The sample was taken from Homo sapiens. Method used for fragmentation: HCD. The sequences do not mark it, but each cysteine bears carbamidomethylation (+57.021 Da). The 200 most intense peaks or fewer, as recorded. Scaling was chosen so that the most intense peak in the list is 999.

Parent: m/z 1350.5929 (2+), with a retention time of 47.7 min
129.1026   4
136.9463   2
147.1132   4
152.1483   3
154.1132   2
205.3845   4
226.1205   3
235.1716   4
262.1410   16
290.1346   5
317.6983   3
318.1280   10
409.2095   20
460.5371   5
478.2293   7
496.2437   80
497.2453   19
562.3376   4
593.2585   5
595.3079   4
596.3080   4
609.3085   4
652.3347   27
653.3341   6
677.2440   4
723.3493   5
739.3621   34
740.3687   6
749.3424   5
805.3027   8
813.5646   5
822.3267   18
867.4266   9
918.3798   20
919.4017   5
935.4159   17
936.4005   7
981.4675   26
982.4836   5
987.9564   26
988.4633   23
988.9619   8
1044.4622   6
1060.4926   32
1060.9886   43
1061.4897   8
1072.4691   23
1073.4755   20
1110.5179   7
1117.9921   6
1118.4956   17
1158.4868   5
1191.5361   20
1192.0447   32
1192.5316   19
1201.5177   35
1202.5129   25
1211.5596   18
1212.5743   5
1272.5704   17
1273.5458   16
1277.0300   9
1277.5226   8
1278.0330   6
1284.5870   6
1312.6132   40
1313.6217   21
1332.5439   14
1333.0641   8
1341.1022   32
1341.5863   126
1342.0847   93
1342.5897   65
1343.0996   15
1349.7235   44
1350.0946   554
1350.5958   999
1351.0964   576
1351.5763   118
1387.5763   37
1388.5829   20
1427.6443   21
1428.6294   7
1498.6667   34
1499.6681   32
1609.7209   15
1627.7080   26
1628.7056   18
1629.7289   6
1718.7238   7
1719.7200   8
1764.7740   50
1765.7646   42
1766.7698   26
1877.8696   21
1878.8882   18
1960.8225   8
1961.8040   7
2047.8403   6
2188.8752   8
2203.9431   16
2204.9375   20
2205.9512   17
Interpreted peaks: 147.1132 y1 +K, 262.1410 y2 +D, 409.2095 y3 +F, 496.2437 y4 +S, 595.3079 y5 +V, 652.3347 y6 +G, 739.3621 y7 +S, 867.4266 y8 +Q, 981.4675 y9 +N, 1110.5179 y10 +E, 1211.5596 y11 +T, 1312.6132 y12 +T, 1427.6443 y13 +D, 1498.6667 y14 +A, 1627.7080 y15 +E, 1764.7740 y16 +H, 1877.8696 y17 +I, 1060.4926 y19^2+ +NQ, 1117.9921 y20^2+ +D, 1191.5361 y21^2+ +F, 1284.5870 y22^2+ +W, 318.1280 b2 +MW, 822.3267 b6, 935.4159 b7 +I, 1072.4691 b8 +H, 1201.5177 b9 +E, 1272.5704 b10 +A, 1387.5763 b11 +D, 1718.7238 b14 +TTE, 1960.8225 b16 +NQ, 2047.8403 b17 +S, 2203.9431 b19 +GV, 1277.0300 b22^2+ +SFD, 129.1026 y1-H2O, 478.2293 y4-H2O, 1609.7209 y15-H2O, 677.2440 b5-NH3, 805.3027 b6-NH3, 918.3798 b7-NH3, 290.1346 a2, 1341.1022 p-H2O^2+, 1341.5863 p-NH3^2+, 1350.0946 p^2+, 497.2453 y4 isotope, 596.3080 y5 isotope, 653.3341 y6 isotope, 740.3687 y7 isotope, 1060.9886 y19^2+ isotope, 1061.4897 y19^2+ 2nd isotope, 1073.4755 b8 isotope, 1118.4956 y20^2+ isotope, 1192.0447 y21^2+ isotope, 1202.5129 b9 isotope, 1277.5226 b22^2+ isotope, 1278.0330 b22^2+ 2nd isotope, 1313.6217 y12 isotope, 1342.0847 p-NH3^2+ isotope, 1342.5897 p-NH3^2+ 2nd isotope, 1343.0996 p-NH3^2+ 3rd isotope, 1350.5958 p^2+ isotope, 1351.0964 p^2+ 2nd isotope, 1388.5829 b11 isotope, 1499.6681 y14 isotope, 1628.7056 y15 isotope, 1719.7200 b14 isotope, 1765.7646 y16 isotope, 1766.7698 y16 2nd isotope, 1878.8882 y17 isotope, 2204.9375 b19 isotope, 2205.9512 b19 2nd isotope
Proposed peptides:
#1 MWFDNQIHEADTTENQSGVSFDK picked at isotope +1 (90%)
Monoisotopic mass: 2698.1606 Da; Bond coverage: 21 of 22; Protein match: Sodium/potassium-transporting ATPase subunit alpha-1 (ATP1A1, P05023); Protein positions: 391-413; Observed mass: 2699.171 Da (M+1 peak)